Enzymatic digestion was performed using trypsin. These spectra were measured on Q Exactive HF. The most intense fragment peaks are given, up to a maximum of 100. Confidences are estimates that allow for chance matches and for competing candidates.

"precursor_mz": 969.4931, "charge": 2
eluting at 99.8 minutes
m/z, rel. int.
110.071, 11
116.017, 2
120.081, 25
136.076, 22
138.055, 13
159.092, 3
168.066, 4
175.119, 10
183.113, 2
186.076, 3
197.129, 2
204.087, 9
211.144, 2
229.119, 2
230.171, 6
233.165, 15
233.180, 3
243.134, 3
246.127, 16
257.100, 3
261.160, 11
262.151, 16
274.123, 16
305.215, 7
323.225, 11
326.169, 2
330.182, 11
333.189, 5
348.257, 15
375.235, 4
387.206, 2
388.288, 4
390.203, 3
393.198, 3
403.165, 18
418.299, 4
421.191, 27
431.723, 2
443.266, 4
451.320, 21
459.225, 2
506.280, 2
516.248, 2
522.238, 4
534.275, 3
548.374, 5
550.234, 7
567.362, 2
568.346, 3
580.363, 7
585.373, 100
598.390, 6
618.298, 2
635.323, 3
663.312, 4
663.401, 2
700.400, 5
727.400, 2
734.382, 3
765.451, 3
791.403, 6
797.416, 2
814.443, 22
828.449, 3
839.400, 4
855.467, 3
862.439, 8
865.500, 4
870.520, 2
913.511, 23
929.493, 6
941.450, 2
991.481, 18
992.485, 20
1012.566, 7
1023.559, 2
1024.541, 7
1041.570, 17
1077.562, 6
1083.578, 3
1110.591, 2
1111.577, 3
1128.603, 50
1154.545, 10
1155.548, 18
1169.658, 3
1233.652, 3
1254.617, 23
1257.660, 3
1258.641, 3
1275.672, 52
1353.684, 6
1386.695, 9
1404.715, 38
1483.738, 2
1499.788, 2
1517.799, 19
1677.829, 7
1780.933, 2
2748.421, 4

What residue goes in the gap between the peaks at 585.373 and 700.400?
A gap of 115.027 fits aspartate (D), residue mass 115.027.

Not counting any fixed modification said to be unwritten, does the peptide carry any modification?
Yes. Modification entry: carbamidomethylation on C3.

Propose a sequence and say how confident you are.
FLC[+57.0215]LEFSQVNDPLISR
Confidence: 99%

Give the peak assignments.
y1 175.119, y2 262.151, y3 375.235, y5 585.373, y6 700.400, y7 814.443, y8 913.511, y9 1041.570, y10 1128.603, y11 1275.672, y12 1404.715, y13 1517.799, y14 1677.829, b2 261.160, b3 421.191, b4 534.275, b5 663.312, y5-H2O 567.362, y5-NH3 568.346, y7-NH3 797.416, y9-H2O 1023.559, y9-NH3 1024.541, y10-H2O 1110.591, y10-NH3 1111.577, y11-H2O 1257.660, y11-NH3 1258.641, y12-H2O 1386.695, y13-H2O 1499.788, a2 233.165, a3 393.198, a4 506.280, a5 635.323, int. PL 211.144, int. LE 243.134, int. LC[+57.0215]-CO 246.127, int. LC[+57.0215] 274.123, int. DPL 326.169, int. LC[+57.0215]L 387.206, int. LEF 390.203, int. C[+57.0215]LE 403.165, int. LC[+57.0215]LE 516.248, int. C[+57.0215]LEF 550.234, Imm-F 120.081

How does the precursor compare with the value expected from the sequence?
The theoretical m/z is 969.4931, which gives an error of 0.0 ppm.

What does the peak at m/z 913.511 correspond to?
At m/z 913.511 the ion is y8, which denotes the last 8 residues (VNDPLISR), charge 1+.